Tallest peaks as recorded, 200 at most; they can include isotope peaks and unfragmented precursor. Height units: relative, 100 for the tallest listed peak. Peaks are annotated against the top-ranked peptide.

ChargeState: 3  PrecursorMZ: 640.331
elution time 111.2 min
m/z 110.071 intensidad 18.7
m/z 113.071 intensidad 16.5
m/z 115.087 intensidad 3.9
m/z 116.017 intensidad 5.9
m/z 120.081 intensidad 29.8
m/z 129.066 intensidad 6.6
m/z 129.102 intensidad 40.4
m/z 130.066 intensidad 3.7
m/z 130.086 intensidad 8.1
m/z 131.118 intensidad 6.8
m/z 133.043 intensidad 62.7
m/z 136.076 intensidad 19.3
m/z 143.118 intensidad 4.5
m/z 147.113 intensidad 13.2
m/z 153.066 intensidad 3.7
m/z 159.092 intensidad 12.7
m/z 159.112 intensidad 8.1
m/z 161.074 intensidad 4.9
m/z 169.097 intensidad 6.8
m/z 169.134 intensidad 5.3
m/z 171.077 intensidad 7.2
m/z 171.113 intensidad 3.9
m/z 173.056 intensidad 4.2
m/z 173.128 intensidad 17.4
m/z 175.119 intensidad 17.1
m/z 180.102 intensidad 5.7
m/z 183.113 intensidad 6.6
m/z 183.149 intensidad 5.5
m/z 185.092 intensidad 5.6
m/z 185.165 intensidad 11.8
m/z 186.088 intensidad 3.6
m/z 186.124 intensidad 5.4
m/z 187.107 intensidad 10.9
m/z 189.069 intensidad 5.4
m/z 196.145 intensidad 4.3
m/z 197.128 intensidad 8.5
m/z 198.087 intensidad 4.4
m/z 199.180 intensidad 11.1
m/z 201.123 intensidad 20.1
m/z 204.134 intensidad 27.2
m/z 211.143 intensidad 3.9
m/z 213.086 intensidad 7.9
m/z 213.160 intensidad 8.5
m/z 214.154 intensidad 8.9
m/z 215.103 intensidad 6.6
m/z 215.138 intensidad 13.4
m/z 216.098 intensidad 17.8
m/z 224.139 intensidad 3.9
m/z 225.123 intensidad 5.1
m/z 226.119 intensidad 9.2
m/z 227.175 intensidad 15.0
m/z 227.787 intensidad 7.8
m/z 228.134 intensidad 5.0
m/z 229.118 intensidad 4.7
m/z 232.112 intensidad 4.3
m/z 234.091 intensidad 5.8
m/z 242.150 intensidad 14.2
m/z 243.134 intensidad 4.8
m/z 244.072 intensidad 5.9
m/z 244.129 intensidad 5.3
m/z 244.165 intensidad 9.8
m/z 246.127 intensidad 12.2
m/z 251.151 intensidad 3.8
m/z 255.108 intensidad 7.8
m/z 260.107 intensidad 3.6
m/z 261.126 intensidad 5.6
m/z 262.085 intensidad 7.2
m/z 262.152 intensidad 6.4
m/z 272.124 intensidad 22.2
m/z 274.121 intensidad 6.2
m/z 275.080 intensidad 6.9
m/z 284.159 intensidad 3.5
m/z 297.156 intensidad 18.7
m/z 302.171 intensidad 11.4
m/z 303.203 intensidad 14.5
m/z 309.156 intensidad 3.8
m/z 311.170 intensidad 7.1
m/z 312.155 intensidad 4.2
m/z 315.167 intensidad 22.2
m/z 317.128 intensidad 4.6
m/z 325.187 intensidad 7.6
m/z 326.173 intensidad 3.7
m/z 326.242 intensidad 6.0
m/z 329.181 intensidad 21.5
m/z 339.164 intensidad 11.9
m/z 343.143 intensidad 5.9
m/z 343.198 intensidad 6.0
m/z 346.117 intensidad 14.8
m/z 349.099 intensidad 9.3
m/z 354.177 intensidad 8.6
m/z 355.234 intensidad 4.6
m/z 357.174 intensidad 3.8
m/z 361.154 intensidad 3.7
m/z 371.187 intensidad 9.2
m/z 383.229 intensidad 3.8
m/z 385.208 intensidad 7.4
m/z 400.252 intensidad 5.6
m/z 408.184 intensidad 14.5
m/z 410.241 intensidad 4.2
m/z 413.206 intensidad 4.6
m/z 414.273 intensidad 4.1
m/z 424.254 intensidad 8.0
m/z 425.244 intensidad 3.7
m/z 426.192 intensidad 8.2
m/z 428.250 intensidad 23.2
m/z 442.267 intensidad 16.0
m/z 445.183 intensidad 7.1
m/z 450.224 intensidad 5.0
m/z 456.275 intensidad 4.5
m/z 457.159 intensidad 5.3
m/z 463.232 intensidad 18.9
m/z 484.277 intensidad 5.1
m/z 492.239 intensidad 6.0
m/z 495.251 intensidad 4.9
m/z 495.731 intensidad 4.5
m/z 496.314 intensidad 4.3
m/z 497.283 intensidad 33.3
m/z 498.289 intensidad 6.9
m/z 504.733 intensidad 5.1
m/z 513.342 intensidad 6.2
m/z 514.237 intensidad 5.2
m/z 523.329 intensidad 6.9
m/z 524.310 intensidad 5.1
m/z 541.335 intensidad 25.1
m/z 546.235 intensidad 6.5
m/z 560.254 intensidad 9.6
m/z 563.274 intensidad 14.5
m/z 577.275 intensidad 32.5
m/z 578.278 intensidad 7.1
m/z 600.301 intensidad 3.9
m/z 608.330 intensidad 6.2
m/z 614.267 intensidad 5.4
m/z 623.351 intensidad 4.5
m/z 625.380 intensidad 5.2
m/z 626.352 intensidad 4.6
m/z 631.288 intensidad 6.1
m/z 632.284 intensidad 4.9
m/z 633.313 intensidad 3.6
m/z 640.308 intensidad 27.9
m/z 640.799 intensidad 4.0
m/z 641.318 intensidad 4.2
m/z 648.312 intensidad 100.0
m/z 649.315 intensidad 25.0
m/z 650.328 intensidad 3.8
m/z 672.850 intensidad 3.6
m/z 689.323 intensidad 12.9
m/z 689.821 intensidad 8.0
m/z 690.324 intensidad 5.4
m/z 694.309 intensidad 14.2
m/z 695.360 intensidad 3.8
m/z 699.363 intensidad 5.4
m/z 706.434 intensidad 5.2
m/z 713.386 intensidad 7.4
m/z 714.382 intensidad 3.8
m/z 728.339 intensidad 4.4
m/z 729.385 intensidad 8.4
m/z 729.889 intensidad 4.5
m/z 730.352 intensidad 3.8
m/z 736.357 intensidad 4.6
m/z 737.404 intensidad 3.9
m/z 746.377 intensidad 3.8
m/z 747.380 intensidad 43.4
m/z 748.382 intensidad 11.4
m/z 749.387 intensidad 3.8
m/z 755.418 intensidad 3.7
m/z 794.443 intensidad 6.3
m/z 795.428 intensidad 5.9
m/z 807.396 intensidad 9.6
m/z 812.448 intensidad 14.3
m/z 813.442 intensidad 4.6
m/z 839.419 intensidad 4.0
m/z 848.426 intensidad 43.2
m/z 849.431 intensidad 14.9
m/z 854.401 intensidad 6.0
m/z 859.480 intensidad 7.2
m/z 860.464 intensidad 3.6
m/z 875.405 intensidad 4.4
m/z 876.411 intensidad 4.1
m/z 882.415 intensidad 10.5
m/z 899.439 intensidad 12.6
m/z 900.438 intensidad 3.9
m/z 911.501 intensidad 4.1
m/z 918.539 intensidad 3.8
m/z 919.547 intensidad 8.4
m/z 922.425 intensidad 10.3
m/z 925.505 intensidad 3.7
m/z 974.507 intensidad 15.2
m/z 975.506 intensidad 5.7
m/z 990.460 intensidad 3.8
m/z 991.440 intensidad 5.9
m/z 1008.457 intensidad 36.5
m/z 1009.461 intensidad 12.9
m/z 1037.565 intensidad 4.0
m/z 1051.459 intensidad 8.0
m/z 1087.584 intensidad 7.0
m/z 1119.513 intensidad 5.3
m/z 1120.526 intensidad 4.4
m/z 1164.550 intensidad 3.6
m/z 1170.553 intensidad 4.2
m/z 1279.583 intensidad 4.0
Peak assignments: 147.113 [y1+]; 204.134 [y2+]; 303.203 [y3+]; 463.232 [y4+]; 577.275 [y5+]; 648.312 [y6+]; 747.380 [y7+]; 848.426 [y8+]; 1008.457 [y9+]; 504.733 [y9++]; 1164.550 [y11+]; 1279.583 [y12+]; 187.107 [b2+]; 315.167 [b3+]; 428.250 [b4+]; 541.335 [b5+]; 812.448 [b8+]; 129.102 [y1-H2O+]; 130.086 [y1-NH3+]; 186.124 [y2-H2O+]; 560.254 [y5-NH3+]; 631.288 [y6-NH3+]; 730.352 [y7-NH3+]; 991.440 [y9-NH3+]; 495.731 [y9-H2O++]; 169.097 [b2-H2O+]; 297.156 [b3-H2O+]; 410.241 [b4-H2O+]; 524.310 [b5-NH3+]; 794.443 [b8-H2O+]; 795.428 [b8-NH3+]; 159.112 [a2+]; 400.252 [a4+]; 513.342 [a5+]; 272.124 [VDG internal]; 311.170 [SQL-H2O internal]; 317.128 [GVC[Carbamidomethyl] internal]; 326.242 [LLV internal]; 329.181 [SQL internal]; 343.143 [VC[Carbamidomethyl]T-H2O internal]; 346.117 [ANC[Carbamidomethyl] internal]; 355.234 [QLL internal]; 361.154 [VC[Carbamidomethyl]T internal]; 385.208 [LVDG internal]; 442.267 [SQLL internal]; 445.183 [VANC[Carbamidomethyl] internal]; 133.043 [imm. C(cam)]; 578.278 [y5+ 13C]; 649.315 [y6+ 13C]; 748.382 [y7+ 13C]; 749.387 [y7+ 13C2]; 849.431 [y8+ 13C]; 1009.461 [y9+ 13C]
Candidate peptides:
  VSQLLVDGVC[Carbamidomethyl]TVANC[Carbamidomethyl]VGK, firm, 99%
PTMs: carbamidomethylation on C10 and carbamidomethylation on C15
Molecular formula: C80H139N23O27S2
Explained intensity: 44%
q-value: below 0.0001
Protein: Spartin (Spart, Q8R1X6)
Residues: 494-511
Measured neutral mass: 1917.971 Da
Residues the ladder does not order: V1-S2
Probably mixed in: ETEDLMAWMR [z=2] - 175.119 [y1+]; 492.239 [y3+]; 563.274 [y4+]; 807.396 [y6+]; 922.425 [y7+]

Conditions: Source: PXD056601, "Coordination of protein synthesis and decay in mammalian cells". organism=Mus musculus. The protein sample was treated with trypsin for digestion. The instrument was Orbitrap Exploris 480, and the fragmentation method was HCD.